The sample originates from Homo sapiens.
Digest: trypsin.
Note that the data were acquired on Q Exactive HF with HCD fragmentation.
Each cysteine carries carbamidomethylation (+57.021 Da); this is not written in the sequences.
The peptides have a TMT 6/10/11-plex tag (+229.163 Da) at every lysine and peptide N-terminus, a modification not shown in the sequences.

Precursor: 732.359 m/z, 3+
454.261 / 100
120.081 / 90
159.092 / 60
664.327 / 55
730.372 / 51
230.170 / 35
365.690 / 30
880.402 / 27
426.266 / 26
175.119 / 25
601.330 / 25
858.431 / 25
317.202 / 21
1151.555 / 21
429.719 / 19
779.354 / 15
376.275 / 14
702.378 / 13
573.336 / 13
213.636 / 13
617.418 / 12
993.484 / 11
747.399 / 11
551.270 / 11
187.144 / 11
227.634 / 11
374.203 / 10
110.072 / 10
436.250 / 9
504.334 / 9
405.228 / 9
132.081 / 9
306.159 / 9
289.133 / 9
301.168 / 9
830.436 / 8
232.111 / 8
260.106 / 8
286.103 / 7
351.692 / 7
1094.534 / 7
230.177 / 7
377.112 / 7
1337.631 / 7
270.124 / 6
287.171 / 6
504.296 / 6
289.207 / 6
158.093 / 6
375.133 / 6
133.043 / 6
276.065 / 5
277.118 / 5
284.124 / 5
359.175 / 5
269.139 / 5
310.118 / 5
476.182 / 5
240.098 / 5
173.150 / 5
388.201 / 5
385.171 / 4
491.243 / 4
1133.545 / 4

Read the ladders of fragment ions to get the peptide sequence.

The uncharged mass of the precursor at m/z 732.359 (3+) is 2194.055 Da.

Start at 19.018 (water plus a proton) and follow the y series from the C-terminus:
y1 175.119: +156.101 = R
y2 306.159: +131.040 = M
y3 405.228: +99.069 = V
y4 504.296: +99.068 = V
y5 664.327: +160.031 = C(+57.02)
y6 779.354: +115.027 = D
y7 880.402: +101.048 = T
y8 993.484: +113.082 = L/I
y9 1094.534: +101.050 = T
y10 1151.555: +57.021 = G
y11 1337.631: +186.076 = W
From the last y ion up to MH+: 857.43 = residues left unassigned

The b series goes from the N-terminus, and its starting value is a proton (1.007):
b1 317.202: +316.195 = S with the terminal +229.16
b2 454.261: +137.059 = H
b3 601.330: +147.069 = F
b4 730.372: +129.042 = E
b5 858.431: +128.059 = Q

The peptide matched here is SHFEQWGTLTDCVVMR; its mass is calculated as 2194.050 Da. Caveat: nothing in these steps tells L from I.

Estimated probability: 0.99
Peaks accounted for:
immonium H 110.072
immonium F 120.081
immonium C(cam) 133.043
y1-NH3 158.093
immonium W 159.092
y1 175.119
b2++ 227.634
cleaved tag 230.170
int CV-CO 232.111
int CV 260.106
int DC 276.065
int FE 277.118
y2-NH3 289.133
a1 289.207
b3++ 301.168
y2 306.159
b1 317.202
int CVV 359.175
b4++ 365.690
int DCV 375.133
int TDC 377.112
y3-NH3 388.201
y3 405.228
a2 426.266
b5++ 429.719
b2-H2O 436.250
b2 454.261
int TDCV 476.182
y4 504.296
b7++ 551.270
a3 573.336
b3 601.330
y5 664.327
a4 702.378
b4 730.372
y6 779.354
a5 830.436
b5 858.431
y7 880.402
y8 993.484
y9 1094.534
y10-H2O 1133.545
y10 1151.555
y11 1337.631